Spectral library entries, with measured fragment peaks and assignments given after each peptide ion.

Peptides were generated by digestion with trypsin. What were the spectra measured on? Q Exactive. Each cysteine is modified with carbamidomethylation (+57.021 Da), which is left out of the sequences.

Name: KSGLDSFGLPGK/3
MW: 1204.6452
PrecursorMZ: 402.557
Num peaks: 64
101.108 19 a1
104.053 23
110.072 61
120.081 999 F immonium
127.087 15 int. PG-CO
129.103 264 y1-H2O
130.087 107 y1-NH3
136.076 71
141.066 39
141.103 45
143.118 75 int. GL-CO
147.113 213 y1
151.098 17 y3++
155.082 30 int. PG
156.103 38
158.093 17
171.114 67 int. GL
173.093 34
173.129 44
175.119 46
177.103 29
187.072 17
199.181 50
201.124 314 int. LD-CO
204.135 231 y2
205.102 52
207.113 34
218.150 71
225.100 37
226.156 26
227.176 49
229.119 26 int. LD
233.166 99
244.167 208
246.128 20
253.094 16
258.146 11 int. SGL
260.198 39
261.161 18
283.178 19 y3-H2O
284.197 11
286.143 12 b6-NH3++
301.188 559 y3
311.145 37
329.184 31
331.209 12
358.247 14 a4
369.250 18
371.241 43
375.209 40
386.241 33 b4
431.180 14
444.297 42
471.294 76 y5
483.261 17 b5-H2O
501.264 51 b5
545.314 47
557.378 69
570.291 37 b6-H2O
574.364 59
588.304 49 b6
656.444 102
690.375 17
921.554 19
Probability correct: 99%

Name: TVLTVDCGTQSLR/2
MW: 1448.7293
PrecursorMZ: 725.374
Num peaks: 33
101.072 81 Q immonium
112.087 96 R-NH3 immonium
119.575 28
120.081 34
128.108 29
133.043 26 C(cam) immonium
136.076 37
147.113 24
154.119 32
165.669 28
173.129 999 a2
174.505 24
175.119 124 y1
183.113 32 b2-H2O
187.145 63 int. LT-CO
201.124 679 b2
208.635 28
215.140 65 int. LT
257.197 70
314.207 65 b3
397.245 52 b4-H2O
448.356 56
562.817 32
661.359 58 y6
668.515 40
821.394 484 y7
919.387 71 y8-NH3
936.421 644 y8
985.052 50
1035.475 311
1136.537 300 y10
1249.601 223
1455.128 52
Probability correct: 99%

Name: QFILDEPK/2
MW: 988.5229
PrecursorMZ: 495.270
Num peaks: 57
101.070 55 a1
101.108 35 K immonium
102.056 60 E immonium
110.072 25
116.071 13
120.081 272 F immonium
129.066 15
129.103 289 y1-H2O
130.087 106 y1-NH3
136.076 28
145.097 10
147.113 247 y1
159.113 14
175.119 32
181.098 31
186.091 62
199.181 57 int. IL-CO
201.123 35 int. LD-CO
203.118 46
209.093 17 int. EP-H2O
226.155 160 y2-H2O
227.103 14 int. EP
227.176 28 int. IL
229.118 68 int. LD
231.113 367
233.165 41 int. FI-CO
244.166 999 y2
245.077 40 int. DE
248.140 147 a2
258.124 307 b2-H2O
259.107 34 b2-NH3
260.197 15
261.159 26 int. FI
276.135 37 b2
342.203 59 int. ILD
344.196 22
355.198 306 y3-H2O
358.161 31 int. LDE
371.208 132 b3-H2O
372.194 37 b3-NH3
373.210 54 y3
376.187 26
389.218 16 b3
456.297 14
459.250 381
470.223 15 y4-H2O
484.293 55 b4-H2O
488.235 194 y4
505.232 14
583.310 15 y5-H2O
599.320 229 b5-H2O
601.320 353 y5
700.362 11
714.405 167 y6
728.356 74 b6-H2O
861.471 12 y7
971.522 95
Probability correct: 99%

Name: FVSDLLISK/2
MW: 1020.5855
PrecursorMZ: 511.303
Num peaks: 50
120.081 999 F immonium
129.103 82 y1-H2O
130.087 38 y1-NH3
136.076 83
147.113 80 y1
173.129 20 int. IS-CO
175.120 20
187.145 14
193.098 40
199.145 13
199.181 114
201.124 29 int. IS
202.083 12
203.067 24 int. SD
205.102 35
207.114 10
215.140 17
219.150 344 a2
227.176 46
228.136 13
229.120 17 int. DL
234.145 125 y2
244.167 25
247.144 38 b2
258.145 20
276.157 15
281.097 20
288.156 15
289.188 15
297.157 11
302.135 12 int. VSD
315.169 30
316.151 356 int. SDL
333.178 29
341.220 13
342.205 17 int. DLL
347.230 100 y3
383.231 11
401.241 41
411.222 11
429.236 158 int. SDLL
431.262 27
460.313 18 y4
475.269 11
480.247 42
542.323 11
573.398 34 y5
775.461 110 y7
794.406 21
795.399 33
Probability correct: 99%

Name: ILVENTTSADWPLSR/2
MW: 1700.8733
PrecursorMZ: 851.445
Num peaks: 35
102.056 35 E immonium
120.081 48
129.102 39
136.076 39
147.113 28
159.092 38 W immonium
175.119 102 y1
199.181 603 a2
216.098 56 int. NT
226.119 65
227.176 835 b2
229.118 122 int. VE
262.152 34 y2
266.732 32
312.485 29
353.671 28
444.209 30 int. VENT
455.263 73 y4-NH3
472.288 469 y4
583.371 34
656.017 33
658.265 37
658.368 999 y5
773.393 125 y6
844.425 110 y7
900.909 41
931.445 182 y8
932.460 73
1032.516 266 y9
1033.497 69
1133.549 197 y10
1247.590 399 y11
1352.846 52
1376.618 351 y12
1475.684 175 y13
Probability correct: 99%